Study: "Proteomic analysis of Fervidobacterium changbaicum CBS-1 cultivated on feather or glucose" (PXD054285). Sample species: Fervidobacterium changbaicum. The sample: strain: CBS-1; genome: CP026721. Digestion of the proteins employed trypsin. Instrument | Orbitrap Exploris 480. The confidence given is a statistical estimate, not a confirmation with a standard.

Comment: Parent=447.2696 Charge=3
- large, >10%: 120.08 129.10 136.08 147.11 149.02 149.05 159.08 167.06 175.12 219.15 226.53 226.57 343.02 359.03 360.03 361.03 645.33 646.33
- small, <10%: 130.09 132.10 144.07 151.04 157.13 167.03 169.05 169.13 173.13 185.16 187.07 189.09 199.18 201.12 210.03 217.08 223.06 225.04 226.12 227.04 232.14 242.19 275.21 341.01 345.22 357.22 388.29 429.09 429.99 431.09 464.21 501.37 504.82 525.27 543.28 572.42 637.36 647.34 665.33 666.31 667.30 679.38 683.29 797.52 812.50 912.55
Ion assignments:
mz,ion
129.10,y1-H2O
130.09,y1-NH3
147.11,y1
159.08,a2
187.07,b2
275.21,y2
388.29,y3
501.37,y4
525.27,b5-H2O
543.28,b5
572.42,y5
797.52,y7
912.55,y8
Peptide: DAIKDPQALIKK
Estimated confidence: 90%
Modified residues: none; Elemental formula: C60H106N16O18; Mass error: -0.1 ppm; Explained intensity: 21%; Source protein: PTS fructose transporter subunit IIBC (CBS1_05285, A0ABX5QRU9); Observed mass: 1338.787 Da; Stretches of unproven order: D1-A2, I3-K4, P6-Q7